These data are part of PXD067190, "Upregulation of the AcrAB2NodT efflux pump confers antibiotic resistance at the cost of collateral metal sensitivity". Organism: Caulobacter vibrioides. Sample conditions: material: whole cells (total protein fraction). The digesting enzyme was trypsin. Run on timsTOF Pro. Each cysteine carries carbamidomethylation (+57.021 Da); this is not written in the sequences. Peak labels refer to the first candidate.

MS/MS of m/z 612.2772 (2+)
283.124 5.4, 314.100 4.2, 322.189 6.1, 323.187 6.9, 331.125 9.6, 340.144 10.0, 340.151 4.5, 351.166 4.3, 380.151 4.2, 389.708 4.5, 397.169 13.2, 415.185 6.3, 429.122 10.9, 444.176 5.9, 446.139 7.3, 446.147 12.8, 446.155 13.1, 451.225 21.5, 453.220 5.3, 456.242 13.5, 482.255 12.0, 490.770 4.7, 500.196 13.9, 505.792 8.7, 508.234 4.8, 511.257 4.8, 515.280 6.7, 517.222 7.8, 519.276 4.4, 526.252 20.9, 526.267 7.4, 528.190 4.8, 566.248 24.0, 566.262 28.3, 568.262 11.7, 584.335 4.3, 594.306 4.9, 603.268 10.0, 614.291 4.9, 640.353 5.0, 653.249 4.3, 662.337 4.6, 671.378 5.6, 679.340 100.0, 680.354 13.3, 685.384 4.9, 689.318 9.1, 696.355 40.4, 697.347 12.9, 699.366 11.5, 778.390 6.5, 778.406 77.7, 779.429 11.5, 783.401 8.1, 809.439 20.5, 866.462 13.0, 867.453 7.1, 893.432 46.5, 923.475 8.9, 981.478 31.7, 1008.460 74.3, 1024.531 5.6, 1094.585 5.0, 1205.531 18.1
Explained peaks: 322.189 y2 | 451.225 y3 | 566.262 y4 | 679.340 y5 | 778.406 y6 | 389.708 y6(2+) | 893.432 y7 | 1008.460 y8 | 331.125 b3 | 446.155 b4 | 314.100 b3-NH3 | 429.122 b4-NH3 | 528.190 b5-NH3 | 603.268 parent-H2O(2+)
Sequences that fit:
1) TNDDVLDEFR, probability 0.99
Mods: none
Precursor error: -5.5 ppm
Protein match: Orotate phosphoribosyltransferase (pyrE, Q9A810)
Organism: Caulobacter vibrioides
Precursor neutral mass: 1222.540 Da
Residues whose order the peaks leave open: T1-N2, F9-R10